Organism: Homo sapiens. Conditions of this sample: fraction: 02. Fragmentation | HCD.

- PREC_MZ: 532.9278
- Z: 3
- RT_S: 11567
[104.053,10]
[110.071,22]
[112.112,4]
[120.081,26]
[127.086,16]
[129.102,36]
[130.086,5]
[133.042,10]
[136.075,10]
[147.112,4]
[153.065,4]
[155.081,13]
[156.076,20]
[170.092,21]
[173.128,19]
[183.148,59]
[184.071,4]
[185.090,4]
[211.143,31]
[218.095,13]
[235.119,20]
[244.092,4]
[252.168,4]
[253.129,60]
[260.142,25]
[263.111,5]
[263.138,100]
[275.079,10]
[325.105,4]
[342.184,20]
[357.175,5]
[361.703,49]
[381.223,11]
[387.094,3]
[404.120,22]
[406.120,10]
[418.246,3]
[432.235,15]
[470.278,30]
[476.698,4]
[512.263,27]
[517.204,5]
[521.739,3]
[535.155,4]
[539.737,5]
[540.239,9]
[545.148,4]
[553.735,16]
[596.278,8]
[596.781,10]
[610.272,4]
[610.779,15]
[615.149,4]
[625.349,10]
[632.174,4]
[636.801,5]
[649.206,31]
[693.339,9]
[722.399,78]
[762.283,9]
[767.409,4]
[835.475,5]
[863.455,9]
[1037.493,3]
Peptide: NMC(cam)NELLPIMKPH (very strong, 99%)
Mods: carbamidomethylation on C3
Precursor error: -0.4 ppm
From protein: Carbonyl reductase [NADPH] 3 (CBR3, O75828)
Position in protein: 120-132
Taxon: Homo sapiens
Precursor neutral mass: 1595.762 Da
Stretches of unproven order: N1-C3, N4-E5
Ions assigned: [(104.053, "immonium M"), (110.071, "immonium H"), (133.042, "immonium C(cam)"), (156.076, "y1"), (218.095, "a2"), (235.119, "y2-H2O"), (253.129, "y2"), (342.184, "internal PIM"), (357.175, "internal NEL"), (361.703, "y6 2+"), (381.223, "y3"), (404.120, "internal C(cam)NE"), (406.120, "b3"), (418.246, "y7 2+"), (470.278, "internal PIMK"), (512.263, "y4"), (517.204, "internal C(cam)NEL"), (625.349, "y5"), (632.174, "b5-NH3"), (649.206, "b5"), (722.399, "y6"), (762.283, "b6"), (835.475, "y7")]